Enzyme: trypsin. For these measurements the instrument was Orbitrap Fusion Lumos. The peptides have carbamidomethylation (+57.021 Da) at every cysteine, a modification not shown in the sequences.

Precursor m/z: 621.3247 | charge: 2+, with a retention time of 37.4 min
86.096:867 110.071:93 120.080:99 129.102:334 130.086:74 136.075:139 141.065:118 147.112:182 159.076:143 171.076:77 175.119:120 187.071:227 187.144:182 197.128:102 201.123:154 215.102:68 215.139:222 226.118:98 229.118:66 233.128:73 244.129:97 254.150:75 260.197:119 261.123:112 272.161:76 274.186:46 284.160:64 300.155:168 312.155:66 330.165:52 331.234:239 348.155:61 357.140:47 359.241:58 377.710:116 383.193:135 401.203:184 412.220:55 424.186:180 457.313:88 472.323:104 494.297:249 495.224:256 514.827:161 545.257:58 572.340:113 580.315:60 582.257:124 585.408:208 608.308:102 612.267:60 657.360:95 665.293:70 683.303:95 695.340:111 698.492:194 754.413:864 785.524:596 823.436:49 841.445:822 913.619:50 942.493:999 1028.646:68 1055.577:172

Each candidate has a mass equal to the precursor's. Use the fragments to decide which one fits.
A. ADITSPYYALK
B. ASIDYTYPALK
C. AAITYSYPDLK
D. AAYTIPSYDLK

A

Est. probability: 99%
Explained peaks:
- 147.112: y1
- 260.197: y2
- 331.234: y3
- 494.297: y4
- 657.360: y5
- 754.413: y6
- 377.710: y6++
- 841.445: y7
- 942.493: y8
- 1055.577: y9
- 187.071: b2
- 300.155: b3
- 401.203: b4
- 129.102: y1-H2O
- 130.086: y1-NH3
- 823.436: y7-H2O
- 412.220: y7-H2O++
- 383.193: b4-H2O
- 159.076: a2
- 272.161: a3
- 187.144: internal IT-CO
- 197.128: internal IT-H2O
- 201.123: internal DI-CO
- 215.139: internal IT
- 229.118: internal DI
- 233.128: internal PY-CO
- 261.123: internal PY
- 312.155: internal DIT-H2O
- 330.165: internal DIT
- 348.155: internal SPY
- 424.186: internal PYY
- 495.224: internal PYYA
- 608.308: internal PYYAL
- 86.096: Imm-L/I
- 136.075: Imm-Y